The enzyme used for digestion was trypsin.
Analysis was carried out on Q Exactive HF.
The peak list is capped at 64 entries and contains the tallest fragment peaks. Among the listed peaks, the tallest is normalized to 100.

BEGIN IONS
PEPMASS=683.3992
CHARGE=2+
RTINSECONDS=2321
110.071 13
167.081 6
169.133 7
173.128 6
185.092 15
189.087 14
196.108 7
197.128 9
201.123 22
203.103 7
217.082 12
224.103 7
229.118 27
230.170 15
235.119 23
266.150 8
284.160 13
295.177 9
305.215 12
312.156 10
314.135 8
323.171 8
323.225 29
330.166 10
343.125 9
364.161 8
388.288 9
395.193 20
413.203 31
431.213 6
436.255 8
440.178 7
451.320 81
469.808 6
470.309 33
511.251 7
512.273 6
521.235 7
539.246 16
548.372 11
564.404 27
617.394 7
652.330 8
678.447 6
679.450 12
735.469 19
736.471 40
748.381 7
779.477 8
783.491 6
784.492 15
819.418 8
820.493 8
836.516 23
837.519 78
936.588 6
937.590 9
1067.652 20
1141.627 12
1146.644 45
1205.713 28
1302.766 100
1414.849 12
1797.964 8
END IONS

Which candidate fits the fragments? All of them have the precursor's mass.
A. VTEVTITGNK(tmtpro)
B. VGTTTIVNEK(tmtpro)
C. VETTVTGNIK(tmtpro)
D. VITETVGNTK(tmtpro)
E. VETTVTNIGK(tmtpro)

VETTVTGNIK(tmtpro), candidate C. Matched b and y ions: 4 for A, 1 for B, 8 for C, 1 for D and 6 for E.

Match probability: 99%
Peak annotations: a2 at 201.123; b2 at 229.118; whole tag at 305.215; b3-H2O at 312.156; b3 at 330.166; b4-H2O at 413.203; b4 at 431.213; y1 at 451.320; b5-H2O at 512.273; y2 at 564.404; y3 at 678.447; y4 at 735.469; y5 at 836.516